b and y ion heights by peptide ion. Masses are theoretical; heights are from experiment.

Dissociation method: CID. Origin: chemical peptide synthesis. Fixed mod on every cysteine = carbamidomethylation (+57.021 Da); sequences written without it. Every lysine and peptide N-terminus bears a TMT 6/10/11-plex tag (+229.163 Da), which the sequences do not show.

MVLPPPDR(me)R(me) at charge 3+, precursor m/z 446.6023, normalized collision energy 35
mz[180.129] = 44 (y2(2+)),
mz[189.135] = 12 (y1),
mz[286.169] = 3 (y4(2+)),
mz[334.696] = 9 (y5(2+)),
mz[359.251] = 8 (y2),
mz[361.211] = 6 (b1),
mz[383.222] = 42 (y6(2+)),
mz[439.764] = 2 (y7(2+)),
mz[460.279] = 29 (b2),
mz[474.278] = 1 (y3),
mz[489.298] = 5 (y8(2+)),
mz[571.331] = 13 (y4),
mz[573.363] = 100 (b3),
mz[575.336] = 12 (b8(2+)),
mz[668.384] = 10 (y5),
mz[670.416] = 2 (b4),
mz[765.437] = 3 (y6),
mz[979.548] = 12 (b7)

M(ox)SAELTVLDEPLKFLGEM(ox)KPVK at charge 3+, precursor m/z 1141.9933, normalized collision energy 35
mz[376.276] = 4 (y1),
mz[377.206] = 8 (b1),
mz[538.849] = 4 (y5(2+)),
mz[572.397] = 17 (y3),
mz[777.401] = 8 (b5),
mz[878.449] = 17 (b6),
mz[929.655] = 12 (y4),
mz[940.586] = 8 (y10(2+)),
mz[951.537] = 29 (b13(2+)),
mz[977.518] = 4 (b7),
mz[997.128] = 4 (y11(2+)),
mz[1025.071] = 17 (b14(2+)),
mz[1045.654] = 29 (y12(2+)),
mz[1081.613] = 25 (b15(2+)),
mz[1090.602] = 29 (b8),
mz[1110.124] = 100 (b16(2+)),
mz[1167.689] = 8 (y14(2+)),
mz[1174.645] = 8 (b17(2+)),
mz[1205.733] = 42 (y6),
mz[1224.231] = 29 (y15(2+)),
mz[1248.162] = 8 (b18(2+)),
mz[1262.754] = 12 (y7),
mz[1273.765] = 17 (y16(2+)),
mz[1324.289] = 12 (y17(2+)),
mz[1334.671] = 4 (b10),
mz[1380.831] = 25 (y18(2+)),
mz[1426.792] = 17 (b19(2+)),
mz[1480.871] = 8 (y20(2+)),
mz[1522.907] = 12 (y9),
mz[1524.387] = 17 (y21(2+)),
mz[1524.852] = 33 (b21(2+))

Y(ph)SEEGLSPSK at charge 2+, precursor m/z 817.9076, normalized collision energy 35
mz[376.276] = 29 (y1),
mz[463.308] = 11 (y2),
mz[473.200] = 19 (b1),
mz[473.774] = 4 (y7(2+)),
mz[560.361] = 100 (y3),
mz[647.393] = 64 (y4),
mz[689.274] = 31 (b3),
mz[760.477] = 30 (y5),
mz[875.339] = 10 (b5),
mz[946.541] = 16 (y7),
mz[988.423] = 44 (b6),
mz[1075.583] = 15 (y8),
mz[1162.615] = 19 (y9),
mz[1172.507] = 7 (b8),
mz[1259.539] = 4 (b9)

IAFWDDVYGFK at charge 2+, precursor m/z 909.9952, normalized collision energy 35
mz[343.254] = 26 (b1),
mz[376.276] = 22 (y1),
mz[414.291] = 36 (b2),
mz[523.344] = 13 (y2),
mz[561.360] = 39 (b3),
mz[580.366] = 43 (y3),
mz[703.353] = 3 (y9(2+)),
mz[738.872] = 2 (y10(2+)),
mz[743.429] = 50 (y4),
mz[747.439] = 18 (b4),
mz[842.497] = 96 (y5),
mz[862.466] = 88 (b5),
mz[957.524] = 84 (y6),
mz[977.493] = 100 (b6),
mz[1072.551] = 30 (y7),
mz[1076.561] = 30 (b7),
mz[1239.625] = 27 (b8),
mz[1258.631] = 41 (y8),
mz[1296.646] = 11 (b9),
mz[1405.699] = 34 (y9),
mz[1443.715] = 12 (b10),
mz[1476.736] = 46 (y10)

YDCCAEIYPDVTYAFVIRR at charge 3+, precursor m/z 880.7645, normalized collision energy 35
mz[393.234] = 6 (b1),
mz[462.774] = 6 (y7(2+)),
mz[508.260] = 47 (b2),
mz[513.298] = 6 (y8(2+)),
mz[543.373] = 6 (y4),
mz[562.832] = 100 (y9(2+)),
mz[620.346] = 6 (y10(2+)),
mz[668.872] = 35 (y11(2+)),
mz[690.441] = 12 (y5),
mz[750.404] = 35 (y12(2+)),
mz[761.478] = 12 (y6),
mz[806.946] = 29 (y13(2+)),
mz[828.322] = 47 (b4),
mz[899.359] = 12 (b5),
mz[906.986] = 12 (y15(2+)),
mz[924.541] = 12 (y7),
mz[1025.589] = 12 (y8),
mz[1028.401] = 82 (b6),
mz[1067.016] = 82 (y17(2+)),
mz[1124.657] = 41 (y9),
mz[1141.486] = 59 (b7),
mz[1233.587] = 88 (b18(2+)),
mz[1304.549] = 53 (b8),
mz[1336.737] = 18 (y11),
mz[1499.801] = 6 (y12),
mz[1516.629] = 35 (b10)

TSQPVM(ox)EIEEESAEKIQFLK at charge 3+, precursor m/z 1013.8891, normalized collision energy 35
mz[331.218] = 17 (b1),
mz[376.276] = 66 (y1),
mz[418.250] = 23 (b2),
mz[489.360] = 38 (y2),
mz[546.308] = 100 (b3),
mz[617.918] = 74 (y6(2+)),
mz[636.428] = 55 (y3),
mz[643.361] = 6 (b4),
mz[682.439] = 26 (y7(2+)),
mz[717.958] = 28 (y8(2+)),
mz[742.430] = 43 (b5),
mz[761.474] = 98 (y9(2+)),
mz[764.487] = 77 (y4),
mz[825.995] = 55 (y10(2+)),
mz[877.571] = 68 (y5),
mz[889.465] = 13 (b6),
mz[890.516] = 72 (y11(2+)),
mz[955.038] = 43 (y12(2+)),
mz[1018.508] = 11 (b7),
mz[1076.101] = 13 (y14(2+)),
mz[1082.048] = 68 (b15(2+)),
mz[1131.592] = 19 (b8),
mz[1138.590] = 64 (b16(2+)),
mz[1149.619] = 15 (y15(2+)),
mz[1199.153] = 6 (y16(2+)),
mz[1202.620] = 57 (b17(2+)),
mz[1234.829] = 23 (y6),
mz[1247.679] = 94 (y17(2+)),
mz[1260.634] = 17 (b9),
mz[1276.154] = 21 (b18(2+)),
mz[1311.709] = 6 (y18(2+)),
mz[1332.696] = 55 (b19(2+)),
mz[1355.225] = 32 (y19(2+)),
mz[1363.871] = 21 (y7),
mz[1389.677] = 13 (b10),
mz[1434.908] = 26 (y8),
mz[1518.719] = 11 (b11),
mz[1521.940] = 17 (y9),
mz[1605.752] = 2 (b12),
mz[1650.983] = 6 (y10),
mz[1780.026] = 4 (y11),
mz[1805.831] = 9 (b14),
mz[1909.068] = 4 (y12)

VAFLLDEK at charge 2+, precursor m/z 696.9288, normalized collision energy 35
mz[329.239] = 25 (b1),
mz[376.276] = 21 (y1),
mz[400.276] = 26 (b2),
mz[505.318] = 100 (y2),
mz[547.344] = 31 (b3),
mz[620.345] = 28 (y3),
mz[660.428] = 39 (b4),
mz[733.429] = 33 (y4),
mz[773.512] = 18 (b5),
mz[846.513] = 25 (y5),
mz[888.539] = 92 (b6),
mz[993.582] = 27 (y6),
mz[1017.582] = 13 (b7),
mz[1064.619] = 43 (y7)